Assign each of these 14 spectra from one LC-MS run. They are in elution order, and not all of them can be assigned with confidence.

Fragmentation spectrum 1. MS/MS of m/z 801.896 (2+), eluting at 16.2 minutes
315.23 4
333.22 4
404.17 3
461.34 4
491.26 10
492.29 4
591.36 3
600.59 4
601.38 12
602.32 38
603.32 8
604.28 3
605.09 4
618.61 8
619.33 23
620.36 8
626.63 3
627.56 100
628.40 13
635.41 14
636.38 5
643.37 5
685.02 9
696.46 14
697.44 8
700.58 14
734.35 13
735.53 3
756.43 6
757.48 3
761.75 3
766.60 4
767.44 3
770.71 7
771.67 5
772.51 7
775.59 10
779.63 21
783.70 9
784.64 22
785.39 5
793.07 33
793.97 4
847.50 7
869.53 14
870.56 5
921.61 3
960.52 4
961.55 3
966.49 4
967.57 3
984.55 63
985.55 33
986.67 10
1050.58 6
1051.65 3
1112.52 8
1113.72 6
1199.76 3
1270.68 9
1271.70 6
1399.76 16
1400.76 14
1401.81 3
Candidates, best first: no peptide assigned
Neutral mass: 1601.777 Da

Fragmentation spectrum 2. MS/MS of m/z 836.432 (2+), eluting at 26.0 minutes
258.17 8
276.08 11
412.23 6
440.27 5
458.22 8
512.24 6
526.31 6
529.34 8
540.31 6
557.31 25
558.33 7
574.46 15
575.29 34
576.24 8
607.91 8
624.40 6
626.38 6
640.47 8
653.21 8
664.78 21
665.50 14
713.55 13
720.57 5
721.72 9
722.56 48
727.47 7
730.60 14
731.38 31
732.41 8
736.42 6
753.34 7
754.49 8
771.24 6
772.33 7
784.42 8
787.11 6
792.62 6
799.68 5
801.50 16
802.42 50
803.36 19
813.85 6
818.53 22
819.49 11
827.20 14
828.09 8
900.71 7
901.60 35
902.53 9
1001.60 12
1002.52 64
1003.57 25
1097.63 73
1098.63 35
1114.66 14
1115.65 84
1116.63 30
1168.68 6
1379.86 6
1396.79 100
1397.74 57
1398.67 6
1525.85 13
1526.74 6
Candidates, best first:
1. VEDNVLTVARPSDQ(deam)K: very high
Neutral mass: 1670.849 Da
Annotation:
m/z 258.17: y2-H2O
m/z 276.08: y2
m/z 440.27: b4-H2O
m/z 458.22: b4
m/z 529.34: a5
m/z 540.31: b5-NH3
m/z 557.31: b5
m/z 575.29: y5
m/z 576.24: y5 isotope
m/z 607.91: y11++
m/z 653.21: b6-NH3
m/z 664.78: y12++
m/z 713.55: y13-H2O++
m/z 722.56: y13++
m/z 731.38: y6
m/z 732.41: y6 isotope
m/z 753.34: b7-H2O
m/z 754.49: b7-NH3
m/z 784.42: y7-H2O
m/z 787.11: y14++
m/z 802.42: y7
m/z 803.36: y7 isotope
m/z 901.60: y8
m/z 902.53: y8 isotope
m/z 1002.52: y9
m/z 1003.57: y9 isotope
m/z 1097.63: b10
m/z 1098.63: b10 isotope
m/z 1115.65: y10
m/z 1116.63: y10 isotope
m/z 1379.86: b13-NH3
m/z 1396.79: b13
m/z 1397.74: b13 isotope
m/z 1525.85: b14
m/z 1526.74: b14 isotope

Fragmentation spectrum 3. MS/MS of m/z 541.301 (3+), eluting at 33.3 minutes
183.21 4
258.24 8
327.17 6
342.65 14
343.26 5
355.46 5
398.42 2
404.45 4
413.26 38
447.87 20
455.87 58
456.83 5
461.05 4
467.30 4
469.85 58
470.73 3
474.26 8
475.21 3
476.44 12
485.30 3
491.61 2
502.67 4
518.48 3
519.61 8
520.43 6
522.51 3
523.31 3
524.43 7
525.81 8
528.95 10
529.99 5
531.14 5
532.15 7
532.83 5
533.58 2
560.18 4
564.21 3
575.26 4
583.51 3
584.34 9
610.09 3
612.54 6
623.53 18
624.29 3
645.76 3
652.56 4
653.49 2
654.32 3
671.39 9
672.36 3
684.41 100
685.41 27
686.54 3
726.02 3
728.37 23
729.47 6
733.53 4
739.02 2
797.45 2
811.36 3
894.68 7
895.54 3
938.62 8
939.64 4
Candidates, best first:
1. (+26)-RSGASVSGPIPLPTEK: moderate
Neutral mass: 1620.881 Da
Annotation:
m/z 183.21: b1
m/z 258.24: y2-H2O
m/z 327.17: b3
m/z 342.65: y6++
m/z 413.26: b9++
m/z 447.87: y8++
m/z 469.85: b10++
m/z 474.26: y4
m/z 475.21: y4 isotope
m/z 476.44: y9++
m/z 485.30: b5
m/z 518.48: b11++
m/z 584.34: b6
m/z 623.53: b13++
m/z 654.32: b7-NH3
m/z 671.39: b7
m/z 672.36: b7 isotope
m/z 684.41: y6
m/z 685.41: y6 isotope
m/z 728.37: b8
m/z 729.47: b8 isotope
m/z 797.45: y7
m/z 894.68: y8
m/z 895.54: y8 isotope
m/z 938.62: b10
m/z 939.64: b10 isotope

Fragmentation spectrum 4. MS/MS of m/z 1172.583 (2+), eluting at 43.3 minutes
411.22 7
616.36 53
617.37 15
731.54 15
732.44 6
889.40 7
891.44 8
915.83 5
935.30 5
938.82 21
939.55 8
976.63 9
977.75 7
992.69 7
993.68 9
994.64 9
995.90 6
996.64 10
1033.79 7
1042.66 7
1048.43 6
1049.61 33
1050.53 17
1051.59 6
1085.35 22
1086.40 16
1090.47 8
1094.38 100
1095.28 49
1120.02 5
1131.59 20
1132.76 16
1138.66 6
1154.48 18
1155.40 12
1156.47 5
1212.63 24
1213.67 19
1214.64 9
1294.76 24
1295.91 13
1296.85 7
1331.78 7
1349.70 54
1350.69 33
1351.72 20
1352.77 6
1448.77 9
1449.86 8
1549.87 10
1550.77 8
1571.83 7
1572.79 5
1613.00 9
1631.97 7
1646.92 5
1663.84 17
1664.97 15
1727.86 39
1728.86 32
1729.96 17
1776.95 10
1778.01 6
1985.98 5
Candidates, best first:
1. GVPVDVINTVHYGTC(cam)N(deam)GAEVLK with an M+1 precursor: high
Neutral mass: 2343.151 Da (M+1 peak)
Annotation:
m/z 616.36: y6
m/z 617.37: y6 isotope
m/z 731.54: y7
m/z 732.44: y7 isotope
m/z 891.44: y8
m/z 938.82: y17++
m/z 976.63: b10-H2O
m/z 992.69: y9
m/z 994.64: b10
m/z 995.90: y18++
m/z 1042.66: b20++
m/z 1049.61: y10
m/z 1050.53: y10 isotope
m/z 1085.35: y20-H2O++
m/z 1094.38: y20++
m/z 1131.59: b11
m/z 1132.76: b11 isotope
m/z 1212.63: y11
m/z 1213.67: y11 isotope
m/z 1294.76: b12
m/z 1295.91: b12 isotope
m/z 1331.78: y12-H2O
m/z 1349.70: y12
m/z 1350.69: y12 isotope
m/z 1448.77: y13
m/z 1449.86: y13 isotope
m/z 1549.87: y14
m/z 1550.77: y14 isotope
m/z 1613.00: b15
m/z 1646.92: y15-NH3
m/z 1663.84: y15
m/z 1664.97: y15 isotope
m/z 1727.86: b16
m/z 1728.86: b16 isotope
m/z 1776.95: y16
m/z 1778.01: y16 isotope

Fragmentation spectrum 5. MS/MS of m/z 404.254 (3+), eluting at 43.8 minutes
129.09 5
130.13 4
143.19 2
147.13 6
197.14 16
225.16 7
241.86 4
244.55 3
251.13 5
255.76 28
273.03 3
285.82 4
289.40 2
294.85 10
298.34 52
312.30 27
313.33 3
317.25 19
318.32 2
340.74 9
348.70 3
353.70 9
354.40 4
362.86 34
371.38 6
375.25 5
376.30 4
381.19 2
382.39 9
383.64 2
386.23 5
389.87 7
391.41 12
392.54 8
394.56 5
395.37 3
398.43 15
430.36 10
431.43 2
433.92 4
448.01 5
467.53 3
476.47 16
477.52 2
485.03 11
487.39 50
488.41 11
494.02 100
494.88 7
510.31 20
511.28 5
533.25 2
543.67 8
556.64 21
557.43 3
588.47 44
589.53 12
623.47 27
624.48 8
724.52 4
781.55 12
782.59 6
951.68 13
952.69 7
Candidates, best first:
1. (+26)-VVREITGLGLK: high
Neutral mass: 1209.740 Da
Annotation:
m/z 147.13: y1
m/z 197.14: a2
m/z 225.16: b2
m/z 255.76: b4++
m/z 294.85: y6++
m/z 312.30: b5++
m/z 317.25: y3
m/z 353.70: b6-H2O++
m/z 362.86: b6++ or y10+++
m/z 382.39: b7-H2O++
m/z 391.41: b7++
m/z 398.43: prec-H2O+++
m/z 430.36: y4
m/z 431.43: y4 isotope
m/z 448.01: b8++
m/z 476.47: b9++
m/z 485.03: y9-H2O++
m/z 487.39: y5
m/z 488.41: y5 isotope
m/z 494.02: y9++
m/z 510.31: b4
m/z 511.28: b4 isotope
m/z 543.67: y10++
m/z 588.47: y6
m/z 589.53: y6 isotope
m/z 623.47: b5
m/z 624.48: b5 isotope
m/z 724.52: b6
m/z 781.55: b7
m/z 782.59: b7 isotope
m/z 951.68: b9
m/z 952.69: b9 isotope

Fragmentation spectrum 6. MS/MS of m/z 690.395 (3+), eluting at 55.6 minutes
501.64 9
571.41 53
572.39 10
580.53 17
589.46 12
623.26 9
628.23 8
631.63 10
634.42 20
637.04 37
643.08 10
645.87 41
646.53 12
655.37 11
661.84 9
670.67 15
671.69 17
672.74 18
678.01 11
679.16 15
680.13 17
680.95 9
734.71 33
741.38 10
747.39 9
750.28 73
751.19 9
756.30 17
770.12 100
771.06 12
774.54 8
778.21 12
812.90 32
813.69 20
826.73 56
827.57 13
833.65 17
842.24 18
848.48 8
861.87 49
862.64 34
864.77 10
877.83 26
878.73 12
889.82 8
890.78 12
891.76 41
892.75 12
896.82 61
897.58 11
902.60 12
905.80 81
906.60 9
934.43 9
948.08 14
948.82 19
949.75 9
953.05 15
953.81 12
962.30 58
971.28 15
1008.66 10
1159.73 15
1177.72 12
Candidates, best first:
1. RELD(cam)VVREQLTAAIASLK: very low
2. (cam)-RELDVVREQLTAAIASLK: very low
3. RE(cam)LDVVREQLTAAIASLK: very low
Too few site-determining ions to place the modification firmly.
Neutral mass: 2068.163 Da
Annotation, assuming the first:
m/z 571.41: b4
m/z 572.39: b4 isotope
m/z 655.37: y7-H2O
m/z 734.71: b12++
m/z 750.28: y14++
m/z 770.12: b13++
m/z 774.54: y8
m/z 826.73: b14++
m/z 861.87: b15++
m/z 905.80: b16++
m/z 962.30: b17++

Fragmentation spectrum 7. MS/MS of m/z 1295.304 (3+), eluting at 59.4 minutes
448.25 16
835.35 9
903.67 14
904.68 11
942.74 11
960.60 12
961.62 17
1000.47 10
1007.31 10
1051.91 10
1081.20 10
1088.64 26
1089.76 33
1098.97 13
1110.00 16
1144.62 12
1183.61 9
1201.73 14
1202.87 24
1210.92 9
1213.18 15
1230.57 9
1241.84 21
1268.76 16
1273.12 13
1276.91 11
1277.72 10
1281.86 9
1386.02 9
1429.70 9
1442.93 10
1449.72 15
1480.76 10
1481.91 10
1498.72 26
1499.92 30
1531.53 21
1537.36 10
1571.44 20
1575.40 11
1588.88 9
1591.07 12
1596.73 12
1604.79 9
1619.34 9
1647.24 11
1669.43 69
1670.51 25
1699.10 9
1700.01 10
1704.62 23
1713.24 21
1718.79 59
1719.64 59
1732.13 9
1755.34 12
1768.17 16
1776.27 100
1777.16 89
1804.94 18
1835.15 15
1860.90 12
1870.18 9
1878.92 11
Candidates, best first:
1. SQLMGIITRLQSLQETAEAAN(deam)EPMQRYFEVN(deam)GEK: very low
2. SQLMGIITRLQ(deam)SLQETAEAANEPMQRYFEVN(deam)GEK: very low
3. SQLMGIITRLQSLQ(deam)ETAEAANEPMQRYFEVN(deam)GEK: very low
4. SQLMGIITRLQSLQETAEAANEPMQ(deam)RYFEVN(deam)GEK: very low
Too few site-determining ions to place the modification firmly.
Neutral mass: 3882.890 Da
Annotation, assuming the first:
m/z 448.25: y4
m/z 1000.47: b9 or b18++
m/z 1007.31: y17++
m/z 1213.18: y21-H2O++
m/z 1241.84: b11
m/z 1386.02: y24++
m/z 1442.93: y25++
m/z 1449.72: b26++
m/z 1480.76: y12-H2O
m/z 1481.91: y12-H2O isotope
m/z 1498.72: y12
m/z 1499.92: y12 isotope
m/z 1531.53: b27++
m/z 1571.44: y27++
m/z 1604.79: b28++
m/z 1669.43: b29++
m/z 1699.10: b15
m/z 1700.01: b15 isotope
m/z 1713.24: y30++
m/z 1718.79: b30++
m/z 1776.27: b31++
m/z 1804.94: b32++
m/z 1835.15: y32++

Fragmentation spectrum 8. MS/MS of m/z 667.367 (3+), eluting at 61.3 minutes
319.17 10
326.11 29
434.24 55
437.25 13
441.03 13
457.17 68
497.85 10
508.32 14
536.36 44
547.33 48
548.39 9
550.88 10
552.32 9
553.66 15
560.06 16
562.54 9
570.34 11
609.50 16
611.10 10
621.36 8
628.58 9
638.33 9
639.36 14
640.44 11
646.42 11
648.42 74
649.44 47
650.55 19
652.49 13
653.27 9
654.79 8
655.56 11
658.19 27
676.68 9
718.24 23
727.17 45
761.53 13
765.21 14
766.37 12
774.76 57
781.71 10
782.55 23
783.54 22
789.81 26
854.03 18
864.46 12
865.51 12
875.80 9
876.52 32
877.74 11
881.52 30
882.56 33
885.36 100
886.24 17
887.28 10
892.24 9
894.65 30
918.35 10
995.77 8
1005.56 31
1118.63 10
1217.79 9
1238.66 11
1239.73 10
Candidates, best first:
1. VIDN(deam)NIIVLEDLTLDTAK: low
2. VIDNN(deam)IIVLEDLTLDTAK: low
Too few site-determining ions to place the modification firmly.
Neutral mass: 1999.079 Da
Annotation, assuming the first:
m/z 319.17: y3
m/z 434.24: y4
m/z 547.33: y5
m/z 548.39: y5 isotope
m/z 560.06: y10++
m/z 609.50: y11++
m/z 648.42: y6
m/z 727.17: b13++
m/z 761.53: y7
m/z 865.51: b8-NH3
m/z 876.52: y8
m/z 882.56: b8
m/z 892.24: b16++
m/z 894.65: y16++
m/z 995.77: b9
m/z 1005.56: y9
m/z 1118.63: y10
m/z 1217.79: y11

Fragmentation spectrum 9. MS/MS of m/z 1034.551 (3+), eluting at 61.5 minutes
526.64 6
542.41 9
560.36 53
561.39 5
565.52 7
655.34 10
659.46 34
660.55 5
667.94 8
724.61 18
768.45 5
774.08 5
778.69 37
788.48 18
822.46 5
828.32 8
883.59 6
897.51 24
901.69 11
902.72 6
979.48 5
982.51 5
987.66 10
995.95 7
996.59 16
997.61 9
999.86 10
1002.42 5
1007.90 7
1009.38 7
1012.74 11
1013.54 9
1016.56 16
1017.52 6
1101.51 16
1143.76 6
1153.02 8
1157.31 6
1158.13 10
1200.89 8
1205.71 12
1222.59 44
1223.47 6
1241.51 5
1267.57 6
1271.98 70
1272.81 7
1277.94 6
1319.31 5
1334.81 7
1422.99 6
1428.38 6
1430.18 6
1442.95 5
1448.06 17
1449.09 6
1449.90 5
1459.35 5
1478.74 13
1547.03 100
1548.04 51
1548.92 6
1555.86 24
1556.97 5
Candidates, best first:
1. (+26)-LVLNVGYSHPVEIVPEEGIEIEVPSQTK: moderate
Neutral mass: 3100.631 Da
Annotation:
m/z 542.41: y5-H2O
m/z 560.36: y5
m/z 561.39: y5 isotope
m/z 565.52: b5
m/z 659.46: y6
m/z 660.55: y6 isotope
m/z 667.94: b12++
m/z 724.61: b13++
m/z 768.45: b7-NH3
m/z 774.08: b14++
m/z 778.69: y14++
m/z 788.48: y7
m/z 822.46: b15++
m/z 883.59: y8-H2O
m/z 901.69: y8
m/z 902.72: y8 isotope
m/z 1101.51: b20++
m/z 1143.76: y10
m/z 1200.89: y11
m/z 1205.71: b11
m/z 1222.59: b22++
m/z 1271.98: b23++
m/z 1334.81: b12
m/z 1478.74: b27++
m/z 1547.03: b14
m/z 1548.04: b14 isotope
m/z 1555.86: y14
m/z 1556.97: y14 isotope

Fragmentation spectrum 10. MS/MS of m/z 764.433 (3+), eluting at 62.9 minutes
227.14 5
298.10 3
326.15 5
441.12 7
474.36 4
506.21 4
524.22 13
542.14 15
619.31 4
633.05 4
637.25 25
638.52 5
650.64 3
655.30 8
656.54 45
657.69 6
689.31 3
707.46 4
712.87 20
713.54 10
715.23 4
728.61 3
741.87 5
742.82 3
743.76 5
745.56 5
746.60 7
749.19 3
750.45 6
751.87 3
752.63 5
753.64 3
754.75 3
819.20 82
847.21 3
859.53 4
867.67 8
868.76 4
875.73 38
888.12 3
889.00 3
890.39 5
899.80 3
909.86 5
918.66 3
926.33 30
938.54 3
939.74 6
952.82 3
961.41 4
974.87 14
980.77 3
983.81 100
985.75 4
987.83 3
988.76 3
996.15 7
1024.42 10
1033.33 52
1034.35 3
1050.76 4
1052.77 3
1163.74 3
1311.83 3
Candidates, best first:
1. (+26)-EAVDTLIVIPNDRILEIVDK: low
Neutral mass: 2290.277 Da
Annotation:
m/z 227.14: b2
m/z 298.10: a3
m/z 326.15: b3
m/z 441.12: b4
m/z 474.36: y4
m/z 524.22: b5-H2O
m/z 542.14: b5
m/z 637.25: b6-H2O
m/z 655.30: b6
m/z 656.54: y11++
m/z 712.87: y12++ or y19+++
m/z 750.45: b7-H2O
m/z 819.20: y14++
m/z 867.67: b8
m/z 868.76: b8 isotope
m/z 875.73: y15++
m/z 926.33: y16++
m/z 974.87: y17-H2O++ or y17-NH3++
m/z 983.81: y17++
m/z 985.75: y8
m/z 1024.42: y18-H2O++ or y18-NH3++
m/z 1033.33: y18++
m/z 1311.83: y11

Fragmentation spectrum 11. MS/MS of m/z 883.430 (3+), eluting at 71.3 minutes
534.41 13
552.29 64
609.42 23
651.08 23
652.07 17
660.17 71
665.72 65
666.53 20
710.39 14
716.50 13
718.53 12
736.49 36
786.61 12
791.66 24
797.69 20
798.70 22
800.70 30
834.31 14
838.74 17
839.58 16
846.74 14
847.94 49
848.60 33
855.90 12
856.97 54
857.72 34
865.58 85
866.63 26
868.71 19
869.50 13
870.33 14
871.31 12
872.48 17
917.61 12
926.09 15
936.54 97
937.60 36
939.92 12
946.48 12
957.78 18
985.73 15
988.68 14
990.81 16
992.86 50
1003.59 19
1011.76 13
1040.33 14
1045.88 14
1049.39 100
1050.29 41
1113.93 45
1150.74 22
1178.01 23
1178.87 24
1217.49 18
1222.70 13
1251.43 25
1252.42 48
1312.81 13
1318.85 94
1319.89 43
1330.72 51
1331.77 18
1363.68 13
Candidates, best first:
1. (fo)-EERM(ox)ENGIVDLPATLAEALEEFK: low
Neutral mass: 2647.268 Da
Annotation:
m/z 552.29: y4
m/z 609.42: b10++
m/z 660.17: y12++
m/z 665.72: b11++ or y5
m/z 716.50: y13++
m/z 718.53: y6-H2O
m/z 736.49: y6
m/z 791.66: b14-H2O++
m/z 800.70: b14++
m/z 856.97: b15++
m/z 865.58: y7
m/z 866.63: y7 isotope
m/z 872.48: b7-H2O
m/z 936.54: y8
m/z 937.60: y8 isotope
m/z 992.86: b18++
m/z 1003.59: b8
m/z 1040.33: b19-H2O++
m/z 1049.39: b19++
m/z 1113.93: b20++
m/z 1150.74: y10
m/z 1178.01: b21++
m/z 1217.49: b10
m/z 1318.85: y12
m/z 1319.89: y12 isotope
m/z 1330.72: b11
m/z 1331.77: b11 isotope

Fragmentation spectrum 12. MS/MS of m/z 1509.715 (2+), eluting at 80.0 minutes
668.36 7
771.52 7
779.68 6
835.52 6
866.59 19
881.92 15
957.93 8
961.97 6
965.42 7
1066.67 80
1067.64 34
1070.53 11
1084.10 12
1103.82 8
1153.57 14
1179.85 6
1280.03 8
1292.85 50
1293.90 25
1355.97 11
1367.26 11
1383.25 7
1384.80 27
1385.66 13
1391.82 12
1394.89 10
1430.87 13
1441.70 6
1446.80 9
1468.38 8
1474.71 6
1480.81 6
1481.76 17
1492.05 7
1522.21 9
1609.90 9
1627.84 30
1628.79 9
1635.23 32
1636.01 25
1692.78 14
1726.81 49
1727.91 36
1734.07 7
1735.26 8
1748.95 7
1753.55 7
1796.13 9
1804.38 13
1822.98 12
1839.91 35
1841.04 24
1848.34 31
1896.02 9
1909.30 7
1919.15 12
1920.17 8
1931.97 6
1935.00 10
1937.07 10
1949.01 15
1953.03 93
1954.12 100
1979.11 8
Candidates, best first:
1. (cam)-FNFSDDSAETNVNEVLITVYDALQEK: very low
Neutral mass: 3017.415 Da
Annotation:
m/z 668.36: b5
m/z 866.59: y7
m/z 1066.67: y9
m/z 1067.64: y9 isotope
m/z 1070.53: b9
m/z 1153.57: b10-H2O
m/z 1179.85: y10
m/z 1292.85: y11
m/z 1293.90: y11 isotope
m/z 1384.80: b12
m/z 1385.66: b12 isotope
m/z 1391.82: y12
m/z 1480.81: b13-H2O
m/z 1481.76: b13-NH3
m/z 1627.84: b14
m/z 1628.79: b14 isotope
m/z 1635.23: y14
m/z 1726.81: b15
m/z 1727.91: b15 isotope
m/z 1734.07: y15
m/z 1735.26: y15 isotope
m/z 1822.98: b16-NH3
m/z 1839.91: b16
m/z 1841.04: b16 isotope
m/z 1848.34: y16
m/z 1935.00: b17-H2O
m/z 1949.01: y17
m/z 1953.03: b17
m/z 1954.12: b17 isotope

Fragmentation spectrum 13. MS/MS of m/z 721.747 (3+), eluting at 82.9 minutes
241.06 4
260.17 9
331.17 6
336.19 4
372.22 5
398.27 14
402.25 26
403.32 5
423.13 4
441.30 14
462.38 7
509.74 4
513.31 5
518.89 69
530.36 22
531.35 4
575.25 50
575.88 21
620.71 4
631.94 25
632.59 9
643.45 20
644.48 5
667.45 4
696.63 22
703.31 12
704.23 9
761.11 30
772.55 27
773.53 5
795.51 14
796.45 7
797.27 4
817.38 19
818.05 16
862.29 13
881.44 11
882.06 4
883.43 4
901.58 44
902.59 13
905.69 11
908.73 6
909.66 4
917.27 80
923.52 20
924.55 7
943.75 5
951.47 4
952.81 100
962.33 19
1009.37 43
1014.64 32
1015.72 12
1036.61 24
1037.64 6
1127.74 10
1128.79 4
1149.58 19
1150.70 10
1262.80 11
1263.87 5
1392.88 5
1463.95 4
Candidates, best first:
1. (+26)-ITLSPEGAQLLLEEIQAALK: moderate
Neutral mass: 2162.219 Da
Annotation:
m/z 241.06: b2
m/z 260.17: y2
m/z 331.17: y3
m/z 336.19: b3-H2O
m/z 398.27: b8++
m/z 402.25: y4
m/z 403.32: y4 isotope
m/z 441.30: b4
m/z 509.74: b10-H2O++
m/z 513.31: y5-NH3
m/z 518.89: b10++
m/z 530.36: y5
m/z 531.35: y5 isotope
m/z 575.25: b11++
m/z 631.94: b12++
m/z 643.45: y6
m/z 644.48: y6 isotope
m/z 667.45: b6
m/z 696.63: b13++
m/z 761.11: b14++
m/z 772.55: y7
m/z 773.53: y7 isotope
m/z 795.51: b8
m/z 796.45: b8 isotope
m/z 817.38: b15++
m/z 862.29: y16++
m/z 881.44: b16++
m/z 883.43: y8-H2O
m/z 901.58: y8
m/z 902.59: y8 isotope
m/z 905.69: y17++
m/z 917.27: b17++
m/z 923.52: b9
m/z 924.55: b9 isotope
m/z 943.75: b18-H2O++
m/z 952.81: b18++
m/z 962.33: y18++
m/z 1009.37: b19++
m/z 1014.64: y9
m/z 1015.72: y9 isotope
m/z 1036.61: b10
m/z 1037.64: b10 isotope
m/z 1127.74: y10
m/z 1128.79: y10 isotope
m/z 1149.58: b11
m/z 1150.70: b11 isotope
m/z 1262.80: b12
m/z 1263.87: b12 isotope

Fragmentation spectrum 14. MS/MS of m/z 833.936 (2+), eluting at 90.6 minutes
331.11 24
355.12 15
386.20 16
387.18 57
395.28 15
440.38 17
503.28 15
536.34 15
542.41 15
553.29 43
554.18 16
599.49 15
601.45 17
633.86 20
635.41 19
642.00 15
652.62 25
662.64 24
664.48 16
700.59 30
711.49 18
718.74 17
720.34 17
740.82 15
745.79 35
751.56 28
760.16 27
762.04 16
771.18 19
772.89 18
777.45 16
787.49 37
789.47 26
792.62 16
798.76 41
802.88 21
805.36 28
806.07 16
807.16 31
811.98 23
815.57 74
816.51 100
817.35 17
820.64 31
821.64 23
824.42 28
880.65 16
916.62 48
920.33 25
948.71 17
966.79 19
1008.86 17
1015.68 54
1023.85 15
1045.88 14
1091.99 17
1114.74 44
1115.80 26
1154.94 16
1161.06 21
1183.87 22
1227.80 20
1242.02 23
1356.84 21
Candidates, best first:
1. (+26)-QGVEIVVESTGFFTK: moderate
Neutral mass: 1665.857 Da
Annotation:
m/z 395.28: y3
m/z 440.38: b4
m/z 536.34: b5-NH3
m/z 542.41: y4
m/z 553.29: b5
m/z 554.18: b5 isotope
m/z 599.49: y5
m/z 635.41: b6-NH3
m/z 652.62: b6
m/z 700.59: y6
m/z 751.56: b7
m/z 787.49: y7
m/z 880.65: b8
m/z 916.62: y8
m/z 1015.68: y9
m/z 1114.74: y10
m/z 1115.80: y10 isotope
m/z 1227.80: y11
m/z 1356.84: y12

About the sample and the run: The sample analysed here came from Bacillus subtilis subsp. subtilis str. 168. Sample details: strain: 168 trp+; material: cells (intracellular proteins); extract: Lys-C digest; method: LTQ Orbitrap Elite, CID. The fragmentation method was CID. Fragments were measured at unit resolution, so match them within 0.5 m/z.